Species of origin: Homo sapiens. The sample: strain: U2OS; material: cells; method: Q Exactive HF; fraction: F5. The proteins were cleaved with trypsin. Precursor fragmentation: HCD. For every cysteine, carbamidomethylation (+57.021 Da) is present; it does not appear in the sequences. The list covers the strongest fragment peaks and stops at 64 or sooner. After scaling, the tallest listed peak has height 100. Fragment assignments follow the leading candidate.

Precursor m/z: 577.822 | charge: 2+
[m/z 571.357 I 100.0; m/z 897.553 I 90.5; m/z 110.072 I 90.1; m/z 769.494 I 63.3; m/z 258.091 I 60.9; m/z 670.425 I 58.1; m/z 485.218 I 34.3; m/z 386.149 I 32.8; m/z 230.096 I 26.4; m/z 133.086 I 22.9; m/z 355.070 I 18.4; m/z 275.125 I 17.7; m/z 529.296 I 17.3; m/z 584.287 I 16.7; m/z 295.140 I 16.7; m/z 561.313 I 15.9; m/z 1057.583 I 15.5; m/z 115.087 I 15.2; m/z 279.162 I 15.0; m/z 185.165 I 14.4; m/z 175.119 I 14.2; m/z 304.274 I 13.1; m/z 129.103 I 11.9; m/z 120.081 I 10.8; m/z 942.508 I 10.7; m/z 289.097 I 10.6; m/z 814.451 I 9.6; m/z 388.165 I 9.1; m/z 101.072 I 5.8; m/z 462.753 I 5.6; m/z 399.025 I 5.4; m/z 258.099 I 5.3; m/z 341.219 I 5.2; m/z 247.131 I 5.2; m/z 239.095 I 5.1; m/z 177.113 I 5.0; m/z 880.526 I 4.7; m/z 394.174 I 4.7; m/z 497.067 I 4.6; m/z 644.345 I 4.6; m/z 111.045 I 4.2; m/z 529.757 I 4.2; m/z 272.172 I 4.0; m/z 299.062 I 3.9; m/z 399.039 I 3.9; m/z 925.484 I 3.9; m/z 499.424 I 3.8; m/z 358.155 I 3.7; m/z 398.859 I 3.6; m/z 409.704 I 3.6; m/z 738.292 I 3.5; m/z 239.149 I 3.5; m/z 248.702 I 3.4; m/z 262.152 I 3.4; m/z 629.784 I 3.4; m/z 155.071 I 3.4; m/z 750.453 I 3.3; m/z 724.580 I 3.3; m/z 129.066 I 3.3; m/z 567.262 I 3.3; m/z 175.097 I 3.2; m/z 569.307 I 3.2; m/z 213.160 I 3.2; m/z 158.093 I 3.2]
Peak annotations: {"y1+ +R": 175.12, "y2+ +S": 262.15, "y5+ +PIV": 571.36, "y6+ +V": 670.43, "y7+ +V": 769.49, "y8+ +Q": 897.55, "y9+ +C": 1057.58, "y9++": 529.30, "b2+ +PC": 258.09, "b3+ +Q": 386.15, "b4+ +V": 485.22, "b5+ +V": 584.29, "y1-NH3+": 158.09, "y8-NH3+": 880.53, "b5-NH3+": 567.26, "a2+": 230.10, "a3+": 358.16, "prec-NH3++": 569.31, "internal-IV-CO": 185.17, "internal-IV": 213.16, "internal-CQ": 289.10, "internal-CQV": 388.17, "Q immonium": 101.07}
Sequence: PCQVVPIVSR
Match probability: 99%
Chemical formula: C50H87N15O14S | Share of listed intensity explained: 61% | Bond coverage: 7 of 9 | Protein match: 5' exonuclease Apollo (DCLRE1B, Q9H816) | Position in protein: 291-300 | Protein's organism: Homo sapiens | Residues the ladder does not order: P6-V8